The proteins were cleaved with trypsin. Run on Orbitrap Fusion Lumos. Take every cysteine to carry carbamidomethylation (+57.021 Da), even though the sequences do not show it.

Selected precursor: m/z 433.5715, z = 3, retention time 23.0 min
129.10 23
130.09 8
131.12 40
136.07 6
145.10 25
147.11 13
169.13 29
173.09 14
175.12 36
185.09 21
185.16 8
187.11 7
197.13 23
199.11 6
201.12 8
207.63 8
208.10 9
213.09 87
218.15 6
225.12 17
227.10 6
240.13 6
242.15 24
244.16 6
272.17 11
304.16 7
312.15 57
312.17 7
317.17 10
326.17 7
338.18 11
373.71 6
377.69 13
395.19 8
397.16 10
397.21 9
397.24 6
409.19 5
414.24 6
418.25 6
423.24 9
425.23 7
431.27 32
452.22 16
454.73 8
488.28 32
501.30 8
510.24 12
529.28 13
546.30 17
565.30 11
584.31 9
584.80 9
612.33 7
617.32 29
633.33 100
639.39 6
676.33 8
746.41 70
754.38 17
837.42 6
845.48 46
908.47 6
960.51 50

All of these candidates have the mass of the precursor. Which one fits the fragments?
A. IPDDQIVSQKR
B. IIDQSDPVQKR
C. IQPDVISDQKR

Option C: IQPDVISDQKR.

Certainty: 99%
Marked peaks: {"175.12": "y1", "431.27": "y3", "546.30": "y4", "633.33": "y5", "317.17": "y5²⁺", "746.41": "y6", "373.71": "y6²⁺", "845.48": "y7", "423.24": "y7²⁺", "960.51": "y8", "529.28": "y9²⁺", "242.15": "b2", "414.24": "y3-NH3", "207.63": "y3-NH3²⁺", "584.31": "y10-H2O²⁺", "225.12": "b2-NH3", "185.09": "int PD-CO", "201.12": "int IS", "213.09": "int PD", "312.15": "int PDV", "425.23": "int PDVI", "584.80": "y10-H2O²⁺ M+1"}